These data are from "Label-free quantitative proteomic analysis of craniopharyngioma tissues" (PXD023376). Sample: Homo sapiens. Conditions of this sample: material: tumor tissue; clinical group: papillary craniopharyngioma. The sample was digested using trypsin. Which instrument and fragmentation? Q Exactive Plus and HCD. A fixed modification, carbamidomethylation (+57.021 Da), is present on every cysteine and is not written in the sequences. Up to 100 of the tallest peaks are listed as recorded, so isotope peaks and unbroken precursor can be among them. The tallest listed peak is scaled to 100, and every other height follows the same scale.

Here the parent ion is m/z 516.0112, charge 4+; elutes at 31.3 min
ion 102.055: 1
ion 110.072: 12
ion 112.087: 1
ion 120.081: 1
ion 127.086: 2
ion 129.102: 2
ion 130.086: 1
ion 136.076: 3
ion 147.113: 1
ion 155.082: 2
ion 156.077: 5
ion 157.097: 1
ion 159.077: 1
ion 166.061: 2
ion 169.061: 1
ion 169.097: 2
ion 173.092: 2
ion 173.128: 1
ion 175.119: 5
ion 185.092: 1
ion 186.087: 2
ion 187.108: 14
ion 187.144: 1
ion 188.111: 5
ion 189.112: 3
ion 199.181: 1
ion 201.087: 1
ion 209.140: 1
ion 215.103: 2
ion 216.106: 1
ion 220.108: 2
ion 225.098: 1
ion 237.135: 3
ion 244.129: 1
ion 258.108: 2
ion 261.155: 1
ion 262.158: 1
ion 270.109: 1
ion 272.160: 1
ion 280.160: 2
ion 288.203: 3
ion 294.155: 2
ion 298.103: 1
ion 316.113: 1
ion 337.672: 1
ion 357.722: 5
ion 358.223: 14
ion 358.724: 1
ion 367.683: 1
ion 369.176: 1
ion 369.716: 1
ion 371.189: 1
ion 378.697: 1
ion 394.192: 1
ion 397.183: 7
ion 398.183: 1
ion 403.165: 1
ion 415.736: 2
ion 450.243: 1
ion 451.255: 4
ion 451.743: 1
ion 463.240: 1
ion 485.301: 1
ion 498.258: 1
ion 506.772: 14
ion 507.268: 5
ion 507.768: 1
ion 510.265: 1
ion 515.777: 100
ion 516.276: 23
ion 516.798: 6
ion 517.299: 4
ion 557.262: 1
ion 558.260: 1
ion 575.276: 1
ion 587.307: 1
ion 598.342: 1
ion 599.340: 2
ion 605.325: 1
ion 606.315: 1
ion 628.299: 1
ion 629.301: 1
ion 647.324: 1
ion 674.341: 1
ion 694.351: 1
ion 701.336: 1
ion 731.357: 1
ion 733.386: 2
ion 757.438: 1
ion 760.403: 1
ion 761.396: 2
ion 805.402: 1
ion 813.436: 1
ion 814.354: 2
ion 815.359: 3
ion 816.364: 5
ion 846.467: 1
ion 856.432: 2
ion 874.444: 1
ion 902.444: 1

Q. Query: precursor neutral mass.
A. Mass (neutral) 2060.016 Da, computed as (m/z − 1.00728) × 4.

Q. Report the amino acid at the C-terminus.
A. That is histidine (H).

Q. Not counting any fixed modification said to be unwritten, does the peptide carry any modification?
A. The answer is no.

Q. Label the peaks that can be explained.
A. 110.07 (Imm-H), 156.08 (y1), 209.14 (a2), 225.10 (y2-18), 237.14 (b2), 294.16 (b5^2), 337.67 (b6^2), 367.68 (y7^2), 394.19 (y8-18^2), 397.18 (y4), 398.18 (y4 13C), 450.24 (b4), 463.24 (y14^3), 510.27 (y5), 587.31 (b5), 674.34 (b6), 694.35 (y14^2), 805.40 (y8), 902.44 (y9)

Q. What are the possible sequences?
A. VHVNHSPSISTPAHSIPGSH
Estimated confidence: 99%
Also possible: none found

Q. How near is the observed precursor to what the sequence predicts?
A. Calculation gives m/z 516.0120, hence an error of -1.5 ppm.

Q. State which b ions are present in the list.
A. b2, b4, b5 and b6.

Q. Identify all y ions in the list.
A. y1, y4, y5, y7, y8, y9 and y14.

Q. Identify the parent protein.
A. Calcium-activated chloride channel regulator 2 (CLCA2, Q9UQC9), residues 689 to 708.